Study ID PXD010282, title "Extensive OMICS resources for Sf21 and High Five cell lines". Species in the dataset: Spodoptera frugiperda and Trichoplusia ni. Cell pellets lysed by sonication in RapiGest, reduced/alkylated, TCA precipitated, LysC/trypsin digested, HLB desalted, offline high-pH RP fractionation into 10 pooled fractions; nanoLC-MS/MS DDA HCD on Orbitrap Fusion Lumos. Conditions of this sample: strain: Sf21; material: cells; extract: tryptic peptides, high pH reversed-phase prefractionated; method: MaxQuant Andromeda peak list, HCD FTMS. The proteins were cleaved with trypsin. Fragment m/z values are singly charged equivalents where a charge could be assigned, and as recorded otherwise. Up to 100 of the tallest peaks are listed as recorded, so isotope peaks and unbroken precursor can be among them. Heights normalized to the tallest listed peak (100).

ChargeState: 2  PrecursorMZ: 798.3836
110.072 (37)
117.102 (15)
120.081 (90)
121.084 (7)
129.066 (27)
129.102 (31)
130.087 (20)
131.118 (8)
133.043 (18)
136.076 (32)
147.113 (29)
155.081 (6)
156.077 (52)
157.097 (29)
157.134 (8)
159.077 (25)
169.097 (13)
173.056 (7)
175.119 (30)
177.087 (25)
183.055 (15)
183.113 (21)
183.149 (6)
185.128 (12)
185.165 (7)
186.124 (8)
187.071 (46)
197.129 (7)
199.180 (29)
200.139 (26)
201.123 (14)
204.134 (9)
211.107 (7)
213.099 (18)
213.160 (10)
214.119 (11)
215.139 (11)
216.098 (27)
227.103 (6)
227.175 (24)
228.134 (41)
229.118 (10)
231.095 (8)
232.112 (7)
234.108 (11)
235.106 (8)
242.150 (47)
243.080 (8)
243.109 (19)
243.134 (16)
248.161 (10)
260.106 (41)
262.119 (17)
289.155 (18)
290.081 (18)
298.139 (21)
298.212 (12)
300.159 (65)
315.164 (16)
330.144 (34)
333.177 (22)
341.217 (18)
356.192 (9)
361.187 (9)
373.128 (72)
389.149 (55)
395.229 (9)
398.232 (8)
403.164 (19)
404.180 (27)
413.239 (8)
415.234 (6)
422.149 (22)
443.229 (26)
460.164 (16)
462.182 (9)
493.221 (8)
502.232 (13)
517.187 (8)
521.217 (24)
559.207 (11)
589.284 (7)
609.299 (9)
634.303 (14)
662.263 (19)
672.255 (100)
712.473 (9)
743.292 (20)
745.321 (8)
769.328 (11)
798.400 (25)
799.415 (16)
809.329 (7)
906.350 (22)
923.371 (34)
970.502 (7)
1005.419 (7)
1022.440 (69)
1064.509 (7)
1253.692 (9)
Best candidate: VC[+57.0215]EIC[+57.0215]FNVLQVGAS
Certainty: 99%
Mods: carbamidomethylation on C2 and carbamidomethylation on C5 | Molecular formula: C68H110N18O22S2 | Monoisotopic mass: 1594.7483 Da | Mass error: +2.7 ppm | Matched intensity: 33% | Cleavages seen: 10 of 13 | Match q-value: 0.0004 | Observed mass: 1594.753 Da
Peak assignments: 120.08 (imm F); 1022.44 (b(8)+); 389.15 (b(3)+); 260.11 (b(2)+); 228.13 (VGA internal); 923.37 (b(7)+); 216.10 (y(3)-H2O+); 443.23 (y(5)-H2O+); 177.09 (y(2)+); 159.08 (y(2)-H2O+); 521.22 (C[+57.0215]FNV internal); 906.35 (b(7)-NH3+); 422.15 (C[+57.0215]FN internal); 333.18 (y(4)+); 662.26 (b(5)+); 403.16 (C[+57.0215]EI internal); 133.04 (imm C(cam)); 341.22 (VLQ internal); 315.16 (y(4)-H2O+); 502.23 (b(4)+); 234.11 (y(3)+); 356.19 (QVGA internal); 361.19 (FNV internal); 809.33 (b(6)+); 232.11 (a(2)+); 121.08 (imm F M+1); 1005.42 (b(8)-NH3+)